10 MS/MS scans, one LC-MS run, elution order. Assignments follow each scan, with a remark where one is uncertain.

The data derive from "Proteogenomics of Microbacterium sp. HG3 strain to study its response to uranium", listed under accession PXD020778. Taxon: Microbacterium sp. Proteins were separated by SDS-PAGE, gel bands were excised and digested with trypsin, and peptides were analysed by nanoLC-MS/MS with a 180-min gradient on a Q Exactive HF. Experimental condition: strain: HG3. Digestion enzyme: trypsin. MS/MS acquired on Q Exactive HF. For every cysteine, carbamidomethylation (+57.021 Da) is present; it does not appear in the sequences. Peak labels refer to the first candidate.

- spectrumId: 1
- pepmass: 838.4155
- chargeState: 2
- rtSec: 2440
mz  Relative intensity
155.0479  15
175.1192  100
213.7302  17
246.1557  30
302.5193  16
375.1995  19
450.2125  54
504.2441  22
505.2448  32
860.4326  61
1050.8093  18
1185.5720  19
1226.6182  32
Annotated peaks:
- y1 +R, 175.12
- y4 +MGS, 450.21
- y8, 860.43
- b12, 1226.62
- y11-NH3, 1185.57
Proposed peptide: MSIAAGERPLAEMGSR - 60%

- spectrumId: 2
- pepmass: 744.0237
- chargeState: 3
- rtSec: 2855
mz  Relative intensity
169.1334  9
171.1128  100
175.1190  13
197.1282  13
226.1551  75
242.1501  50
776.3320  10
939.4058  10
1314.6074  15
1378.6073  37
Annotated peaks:
- y1 +R, 175.12
- y6, 776.33
- y7 +Y, 939.41
- y11, 1378.61
- b2 +GL, 171.11
- b3 +A, 242.15
- y11-CH4SO, 1314.61
- int. PV-CO, 169.13
- int. PV, 197.13
- int. PK, 226.16
Proposed peptide: GLAAGGAEPKPVQDYGFM[+15.9949]YSR - 90%
Formula: C99H148N26O31S; Precursor mass error: -1.4 ppm; Intensity explained: 100%; Bond coverage: 6 of 20; Stretches of unproven order: G1-L2, A4-K10, P11-D14, G16-S20

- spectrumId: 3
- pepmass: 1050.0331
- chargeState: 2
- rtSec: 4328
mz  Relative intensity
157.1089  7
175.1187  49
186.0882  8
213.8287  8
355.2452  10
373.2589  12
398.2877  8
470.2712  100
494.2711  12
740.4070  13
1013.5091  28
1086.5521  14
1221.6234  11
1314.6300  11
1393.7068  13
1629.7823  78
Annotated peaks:
- y1 +R, 175.12
- y6, 740.41
- y9 +SGE, 1013.51
- y12 +TAE, 1314.63
- y15 +PAF, 1629.78
- b3 +VVR, 355.25
- b4 +D, 470.27
- b10, 1086.55
- y1-H2O, 157.11
Proposed peptide: VVRDPAFTAESGEFGIFTR - 90%
Formula: C95H143N25O29; Precursor mass error: +1.6 ppm; Intensity explained: 81%; Bond coverage: 6 of 18; Stretches of unproven order: V1-R3, P5-F7, T8-E10, S11-E13, F14-T18

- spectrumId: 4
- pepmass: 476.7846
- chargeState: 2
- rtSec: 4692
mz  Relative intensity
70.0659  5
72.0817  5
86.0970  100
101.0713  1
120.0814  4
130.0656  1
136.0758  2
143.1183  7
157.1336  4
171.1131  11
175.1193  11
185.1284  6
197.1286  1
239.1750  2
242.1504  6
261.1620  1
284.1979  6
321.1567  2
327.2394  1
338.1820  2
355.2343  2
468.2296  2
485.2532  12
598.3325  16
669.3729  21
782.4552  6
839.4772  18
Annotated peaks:
- y1 +R, 175.12
- y2 +Y, 338.18
- y3 +F, 485.25
- y4 +L, 598.33
- y5 +A, 669.37
- y6 +L, 782.46
- y7 +G, 839.48
- b2 +LG, 171.11
- b3 +L, 284.20
- b4 +A, 355.23
- y2-NH3, 321.16
- y3-NH3, 468.23
- a2, 143.12
- a4, 327.24
- int. LA-CO, 157.13
- int. LA, 185.13
- int. GLA, 242.15
- int. LF, 261.16
- immonium L/I, 86.10
- immonium F, 120.08
- immonium Y, 136.08
Proposed peptide: LGLALFYR - 99%
Formula: C47H73N11O10; Precursor mass error: +0.5 ppm; Intensity explained: 94%; Bond coverage: 7 of 7; Stretches of unproven order: none

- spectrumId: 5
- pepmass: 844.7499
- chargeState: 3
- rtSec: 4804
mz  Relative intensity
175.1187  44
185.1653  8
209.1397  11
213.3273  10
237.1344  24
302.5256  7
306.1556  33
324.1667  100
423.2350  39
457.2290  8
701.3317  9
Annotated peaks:
- y1 +R, 175.12
- y12++, 701.33
- b3 +SVH, 324.17
- b4 +V, 423.24
- b3-H2O, 306.16
- int. VH-CO, 209.14
- int. VH, 237.13
Proposed peptide: SVHVLGYLFDPEDEALRAETDR - 60%

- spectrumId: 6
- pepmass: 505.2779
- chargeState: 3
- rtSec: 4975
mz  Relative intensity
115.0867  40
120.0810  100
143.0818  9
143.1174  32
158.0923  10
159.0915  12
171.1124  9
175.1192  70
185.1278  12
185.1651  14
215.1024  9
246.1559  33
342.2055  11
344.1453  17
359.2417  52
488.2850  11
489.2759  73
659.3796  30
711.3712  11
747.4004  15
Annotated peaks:
- y1 +R, 175.12
- y2 +A, 246.16
- y5 +GSV, 489.28
- y7 +GI, 659.38
- b2 +VD, 215.10
- b3 +E, 344.15
- y1-NH3, 158.09
- int. GI-CO, 143.12
- int. GI, 171.11
- int. LA, 185.13
Proposed peptide: VDEVIDLAGIGSVAR - 90%
Formula: C65H112N18O23; Precursor mass error: -1.9 ppm; Intensity explained: 52%; Bond coverage: 6 of 14; Stretches of unproven order: V1-D2, V4-A8, G9-I10, G11-V13

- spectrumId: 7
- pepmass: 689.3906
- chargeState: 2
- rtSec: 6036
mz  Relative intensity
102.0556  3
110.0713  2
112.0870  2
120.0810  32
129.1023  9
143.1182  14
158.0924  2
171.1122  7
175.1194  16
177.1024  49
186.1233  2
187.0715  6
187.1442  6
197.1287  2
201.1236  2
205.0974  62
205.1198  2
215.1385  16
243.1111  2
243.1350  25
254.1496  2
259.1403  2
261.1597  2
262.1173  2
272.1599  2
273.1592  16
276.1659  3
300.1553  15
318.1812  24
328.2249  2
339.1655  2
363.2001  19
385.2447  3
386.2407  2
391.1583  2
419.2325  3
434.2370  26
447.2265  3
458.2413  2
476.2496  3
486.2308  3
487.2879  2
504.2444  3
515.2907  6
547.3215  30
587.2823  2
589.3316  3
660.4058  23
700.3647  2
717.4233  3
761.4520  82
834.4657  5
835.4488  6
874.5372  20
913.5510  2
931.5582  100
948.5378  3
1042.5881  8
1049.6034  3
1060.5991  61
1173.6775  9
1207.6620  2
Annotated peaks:
- y1 +R, 175.12
- y2 +T, 276.17
- y3 +S, 363.20
- y4 +A, 434.24
- y5 +L, 547.32
- y6 +L, 660.41
- y7 +T, 761.45
- y8 +I, 874.54
- y9 +G, 931.56
- y10 +E, 1060.60
- y11 +I, 1173.68
- b2 +GF, 205.10
- b3 +I, 318.18
- b4 +E, 447.23
- b5 +G, 504.24
- y1-NH3, 158.09
- y2-NH3, 259.14
- y9-H2O, 913.55
- y10-H2O, 1042.59
- b5-H2O, 486.23
- b7-H2O, 700.36
- a2, 177.10
- a4, 419.23
- a5, 476.25
- int. GI-CO, 143.12
- int. GI, 171.11
- int. EG, 187.07
- int. IT-CO, 187.14
- int. IT-H2O, 197.13
- int. IT, 215.14
- int. IE, 243.14
- int. GIT-H2O, 254.15
- int. FI, 261.16
- int. GIT, 272.16
- int. IEG, 300.16
- int. ITL, 328.22
- int. GITL, 385.24
- immonium E, 102.06
- immonium R-NH3, 112.09
- immonium F, 120.08
Proposed peptide: GFIEGITLLASTR - 50%; GFLEGITLLASTR - 50%
The sequence fits with Ile and with Leu.

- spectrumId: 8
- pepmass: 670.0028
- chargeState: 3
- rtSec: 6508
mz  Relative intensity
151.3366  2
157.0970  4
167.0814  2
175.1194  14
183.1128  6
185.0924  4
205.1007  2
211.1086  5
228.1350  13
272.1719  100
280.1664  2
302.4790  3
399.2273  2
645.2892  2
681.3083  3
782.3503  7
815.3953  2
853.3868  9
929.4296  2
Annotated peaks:
- y1 +R, 175.12
- y2 +P, 272.17
- y5 +MYD, 681.31
- y6 +T, 782.35
- y7 +A, 853.39
- b2 +LN, 228.14
- b9, 929.43
- b2-NH3, 211.11
- int. PS-CO, 157.10
- int. PS-H2O, 167.08
- int. PS, 185.09
- int. PSIT, 399.23
- int. PSITMD, 645.29
Proposed peptide: LNPSITMDGLLATMYDPR - 90%
Formula: C87H142N22O28S2; Precursor mass error: +3.0 ppm; Intensity explained: 90%; Bond coverage: 7 of 17; Stretches of unproven order: L1-N2, P3-G9, M14-D16

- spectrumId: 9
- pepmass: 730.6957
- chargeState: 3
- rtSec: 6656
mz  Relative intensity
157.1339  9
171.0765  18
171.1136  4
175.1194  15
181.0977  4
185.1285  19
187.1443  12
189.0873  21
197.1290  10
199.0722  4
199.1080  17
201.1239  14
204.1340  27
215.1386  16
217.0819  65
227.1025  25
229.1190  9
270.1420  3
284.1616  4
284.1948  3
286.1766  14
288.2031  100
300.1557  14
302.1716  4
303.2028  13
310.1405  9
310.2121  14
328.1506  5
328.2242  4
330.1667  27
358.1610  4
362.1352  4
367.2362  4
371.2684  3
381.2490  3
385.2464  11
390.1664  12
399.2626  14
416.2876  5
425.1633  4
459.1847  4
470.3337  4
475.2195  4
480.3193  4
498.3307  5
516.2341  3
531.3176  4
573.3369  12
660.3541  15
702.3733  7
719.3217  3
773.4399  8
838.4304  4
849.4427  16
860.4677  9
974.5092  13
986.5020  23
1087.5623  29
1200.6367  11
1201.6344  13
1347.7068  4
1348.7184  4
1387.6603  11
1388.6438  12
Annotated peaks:
- y1 +R, 175.12
- y2 +L, 288.20
- y5 +GLD, 573.34
- y6 +E, 702.37
- y7 +F, 849.44
- y8 +H, 986.50
- y9 +T, 1087.56
- y10 +L, 1200.64
- y11 +F, 1347.71
- b2 +TD, 217.08
- b3 +I, 330.17
- b5 +AD, 516.23
- b2-H2O, 199.07
- a2, 189.09
- a3, 302.17
- int. IA-CO, 157.13
- int. GL, 171.11
- int. PT-H2O, 181.10
- int. IA, 185.13
- int. PT, 199.11
- int. DI-CO, 201.12
- int. DI, 229.12
- int. DIA, 300.16
- int. PTE-H2O, 310.14
- int. PTE, 328.15
- int. PTEF, 475.22
- y10 iso1, 1201.63
- y11 iso1, 1348.72
Proposed peptide: TDIADPTEFLTHFEGLDLR - 99%
Formula: C98H148N24O33; Precursor mass error: +0.6 ppm; Intensity explained: 59%; Bond coverage: 12 of 18; Stretches of unproven order: T1-D2, A4-D5, P6-E8, G15-D17
Likely co-fragmented peptide: LTLAVPEYSELNSIEDLVGK, charge 3, m/z 730.72; its peaks: y2 204.13, b2 215.14, y3 303.20, b3 328.22, b4 399.26, y4 416.29, b5 498.33, y5 531.32, y6 660.35, y7 773.44, y8 860.47, y9 974.51

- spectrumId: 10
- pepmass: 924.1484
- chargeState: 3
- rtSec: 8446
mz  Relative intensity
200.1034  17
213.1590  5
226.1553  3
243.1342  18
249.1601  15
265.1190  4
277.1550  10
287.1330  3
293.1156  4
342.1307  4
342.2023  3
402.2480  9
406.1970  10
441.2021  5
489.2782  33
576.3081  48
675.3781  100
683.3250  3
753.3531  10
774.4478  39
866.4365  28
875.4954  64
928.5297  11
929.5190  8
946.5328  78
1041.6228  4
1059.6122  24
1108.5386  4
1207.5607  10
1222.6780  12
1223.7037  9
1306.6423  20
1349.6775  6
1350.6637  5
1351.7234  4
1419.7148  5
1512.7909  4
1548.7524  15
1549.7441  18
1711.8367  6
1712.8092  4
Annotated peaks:
- y3 +NIR, 402.25
- y4 +S, 489.28
- y5 +S, 576.31
- y6 +V, 675.38
- y7 +V, 774.45
- y8 +T, 875.50
- y9 +A, 946.53
- y10 +I, 1059.61
- y11 +Y, 1222.68
- y12 +E, 1351.72
- b2 +AQ, 200.10
- b3 +S, 287.13
- b7, 753.35
- b8 +I, 866.44
- b11 +PDE, 1207.56
- b13 +VL, 1419.71
- b14 +E, 1548.75
- y9-H2O, 928.53
- int. VL, 213.16
- int. LE, 243.13
- int. YI-CO, 249.16
- int. EY-CO, 265.12
- int. YI, 277.16
- int. EY, 293.12
- int. PDE, 342.13
- int. EVL, 342.20
- int. LEY, 406.20
- int. PDEV, 441.20
- int. PDEVLE, 683.33
- b14 iso1, 1549.74
Proposed peptide: AQSESLHIPDEVLEYIATVVSSNIR - 99%
Formula: C121H196N32O42; Precursor mass error: +1.8 ppm; Intensity explained: 90%; Bond coverage: 15 of 24; Stretches of unproven order: A1-Q2, E4-H7, P9-E11, V12-L13, N23-R25